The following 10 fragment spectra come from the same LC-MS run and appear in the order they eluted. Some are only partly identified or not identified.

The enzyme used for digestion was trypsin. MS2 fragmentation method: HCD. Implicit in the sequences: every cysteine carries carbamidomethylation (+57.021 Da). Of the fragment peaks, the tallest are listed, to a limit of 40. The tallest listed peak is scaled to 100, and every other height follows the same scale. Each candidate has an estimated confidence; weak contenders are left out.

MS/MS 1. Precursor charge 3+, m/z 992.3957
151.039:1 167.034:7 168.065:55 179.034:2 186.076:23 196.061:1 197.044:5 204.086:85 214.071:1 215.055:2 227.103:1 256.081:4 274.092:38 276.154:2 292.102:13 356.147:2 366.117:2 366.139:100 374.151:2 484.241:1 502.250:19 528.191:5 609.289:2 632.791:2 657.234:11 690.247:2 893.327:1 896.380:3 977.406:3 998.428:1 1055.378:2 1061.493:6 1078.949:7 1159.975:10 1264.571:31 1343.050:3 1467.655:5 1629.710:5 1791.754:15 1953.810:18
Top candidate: VN[+1913.6770]CSVPEEK
Probability: 90%
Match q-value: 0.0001
Fragment annotation: HexNAc-2H2O = 168.065 | HexNAc-H2O = 186.076 | HexNAc = 204.086 | PE internal = 227.103 | NeuAc-H2O = 274.092 | y2 = 276.154 | NeuAc = 292.102 | PEE internal = 356.147 | HexHexNAc = 366.139 | b3 = 374.151 | y4-H2O = 484.241 | y4 = 502.250 | Hex2HexNAc = 528.191 | Y1(2+) = 632.791 | HexHexNAcNeuAc = 657.234 | Y4(2+) = 896.380 | Y5(2+) = 977.406 | Y0 = 1061.493 | Y1 = 1264.571 | Y2 = 1467.655 | Y3 = 1629.710 | Y4 = 1791.754 | Y5 = 1953.810

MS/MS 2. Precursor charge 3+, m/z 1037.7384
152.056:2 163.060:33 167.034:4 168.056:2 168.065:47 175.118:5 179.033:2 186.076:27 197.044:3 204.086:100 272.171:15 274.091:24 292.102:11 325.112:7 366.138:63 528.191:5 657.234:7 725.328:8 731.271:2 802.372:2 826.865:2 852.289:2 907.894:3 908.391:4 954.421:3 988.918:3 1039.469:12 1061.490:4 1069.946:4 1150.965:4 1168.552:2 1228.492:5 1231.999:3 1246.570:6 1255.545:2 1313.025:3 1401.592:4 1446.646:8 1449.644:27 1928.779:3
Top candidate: ANGTTYATYER carrying about 1865 Da of N-glycan of unsettled composition
Probability: 90%
Fragment annotation: HexNAc-2H2O = 168.065 | y1 = 175.118 | HexNAc-H2O = 186.076 | HexNAc = 204.086 | HexHexNAc = 366.138 | Hex2HexNAc = 528.191 | Y1(2+) = 725.328 | y6 = 802.372 | Y2(2+) = 826.865 | Y3(2+) = 907.894 | Y3(2+) M+1 = 908.391 | Y4(2+) = 988.918 | y9 = 1061.490 | Y5(2+) = 1069.946 | Y0 = 1246.570 | Y1 = 1449.644

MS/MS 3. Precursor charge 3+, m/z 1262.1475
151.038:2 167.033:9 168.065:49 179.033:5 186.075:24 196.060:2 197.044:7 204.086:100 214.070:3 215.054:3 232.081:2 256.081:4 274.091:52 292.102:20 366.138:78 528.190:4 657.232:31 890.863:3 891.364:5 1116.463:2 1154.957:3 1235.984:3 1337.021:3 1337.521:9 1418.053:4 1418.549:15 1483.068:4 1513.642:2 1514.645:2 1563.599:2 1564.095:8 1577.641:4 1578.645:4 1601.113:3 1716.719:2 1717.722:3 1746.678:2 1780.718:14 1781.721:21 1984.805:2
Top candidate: unknown

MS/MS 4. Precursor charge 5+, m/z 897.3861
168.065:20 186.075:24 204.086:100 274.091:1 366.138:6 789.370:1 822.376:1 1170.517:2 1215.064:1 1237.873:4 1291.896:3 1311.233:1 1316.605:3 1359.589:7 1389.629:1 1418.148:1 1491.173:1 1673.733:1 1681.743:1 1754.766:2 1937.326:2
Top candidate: not identified

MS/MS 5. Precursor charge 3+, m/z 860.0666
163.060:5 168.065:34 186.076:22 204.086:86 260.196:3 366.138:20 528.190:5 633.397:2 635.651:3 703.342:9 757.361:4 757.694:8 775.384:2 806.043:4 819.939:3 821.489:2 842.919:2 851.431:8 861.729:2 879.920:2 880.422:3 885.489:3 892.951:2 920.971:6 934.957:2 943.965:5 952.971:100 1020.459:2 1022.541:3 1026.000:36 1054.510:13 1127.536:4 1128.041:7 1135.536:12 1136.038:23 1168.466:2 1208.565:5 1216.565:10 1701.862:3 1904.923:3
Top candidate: YN[+876.3223]TSTLHHDIM[+15.9949]LLK
Probability: 90%
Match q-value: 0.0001
Fragment annotation: HexNAc-2H2O = 168.065 | HexNAc-H2O = 186.076 | HexNAc = 204.086 | y2 = 260.196 | HexHexNAc = 366.138 | Hex2HexNAc = 528.190 | y5 = 633.397 | Y1(3+) = 635.651 | Y2(3+) = 703.342 | Y3(3+) = 757.361 | Y3(3+) M+1 = 757.694 | y7-CH4SO = 821.489 | Y0(2+) = 851.431 | y7 = 885.489 | Y1(2+) = 952.971 | y8 = 1022.541 | Y1+Fuc(2+) = 1026.000 | Y2(2+) = 1054.510 | Y2+Fuc(2+) = 1127.536 | Y2+Fuc(2+) M+1 = 1128.041 | Y3(2+) = 1135.536 | Y3(2+) M+1 = 1136.038 | Y4(2+) = 1216.565 | Y0 = 1701.862 | Y1 = 1904.923

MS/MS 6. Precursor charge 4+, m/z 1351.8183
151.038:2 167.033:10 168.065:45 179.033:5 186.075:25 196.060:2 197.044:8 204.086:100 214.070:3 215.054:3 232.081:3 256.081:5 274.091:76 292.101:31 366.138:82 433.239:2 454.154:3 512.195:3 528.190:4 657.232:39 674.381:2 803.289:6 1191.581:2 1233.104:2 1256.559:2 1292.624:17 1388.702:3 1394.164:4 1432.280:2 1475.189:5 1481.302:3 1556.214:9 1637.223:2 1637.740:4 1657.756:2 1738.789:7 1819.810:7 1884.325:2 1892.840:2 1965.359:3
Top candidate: no reliable match

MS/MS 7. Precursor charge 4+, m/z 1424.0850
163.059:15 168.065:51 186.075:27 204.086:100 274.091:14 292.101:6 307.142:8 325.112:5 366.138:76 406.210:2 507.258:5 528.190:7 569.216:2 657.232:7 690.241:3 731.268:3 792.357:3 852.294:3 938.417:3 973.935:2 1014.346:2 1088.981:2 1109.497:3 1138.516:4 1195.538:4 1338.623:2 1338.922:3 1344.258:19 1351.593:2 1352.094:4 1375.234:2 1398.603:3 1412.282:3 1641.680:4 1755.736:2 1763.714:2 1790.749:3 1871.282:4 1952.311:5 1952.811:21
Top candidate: none found

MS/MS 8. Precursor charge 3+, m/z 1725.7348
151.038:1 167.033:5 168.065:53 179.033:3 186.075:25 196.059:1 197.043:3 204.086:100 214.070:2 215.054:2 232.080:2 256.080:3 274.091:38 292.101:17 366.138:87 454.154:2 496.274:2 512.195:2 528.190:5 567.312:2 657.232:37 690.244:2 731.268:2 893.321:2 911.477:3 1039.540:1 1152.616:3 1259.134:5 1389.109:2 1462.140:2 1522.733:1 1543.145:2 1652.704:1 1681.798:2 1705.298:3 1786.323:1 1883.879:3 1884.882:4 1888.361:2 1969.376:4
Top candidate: VTQVYAENGTVLQGSTVASVYK with an N-glycan of about 2861 Da, composition not settled
Probability: 90%
Fragment annotation: HexNAc-2H2O = 168.065 | HexNAc-H2O = 186.075 | HexNAc = 204.086 | NeuAc-H2O = 274.091 | NeuAc = 292.101 | HexHexNAc = 366.138 | y4 = 496.274 | Hex2HexNAc = 528.190 | y5 = 567.312 | HexHexNAcNeuAc = 657.232 | y9 = 911.477 | y10 = 1039.540 | y11 = 1152.616 | Y1(2+) = 1259.134 | Y4(2+) = 1522.733

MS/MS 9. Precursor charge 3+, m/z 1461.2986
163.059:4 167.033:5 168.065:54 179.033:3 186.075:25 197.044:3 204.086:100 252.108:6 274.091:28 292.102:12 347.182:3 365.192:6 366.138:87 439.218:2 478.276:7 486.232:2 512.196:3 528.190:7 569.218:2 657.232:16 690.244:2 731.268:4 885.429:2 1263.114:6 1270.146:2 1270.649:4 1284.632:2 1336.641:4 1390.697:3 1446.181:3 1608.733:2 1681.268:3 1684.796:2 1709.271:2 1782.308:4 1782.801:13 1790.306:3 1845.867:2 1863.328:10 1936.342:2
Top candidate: not identified

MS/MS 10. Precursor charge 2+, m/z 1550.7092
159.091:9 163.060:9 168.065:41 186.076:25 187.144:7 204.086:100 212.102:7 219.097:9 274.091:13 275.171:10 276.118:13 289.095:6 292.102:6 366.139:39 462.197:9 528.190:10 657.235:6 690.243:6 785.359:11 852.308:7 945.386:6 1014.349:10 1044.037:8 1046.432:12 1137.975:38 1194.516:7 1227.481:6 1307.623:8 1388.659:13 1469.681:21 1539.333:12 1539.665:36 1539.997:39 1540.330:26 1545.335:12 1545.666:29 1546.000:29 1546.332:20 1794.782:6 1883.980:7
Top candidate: unassigned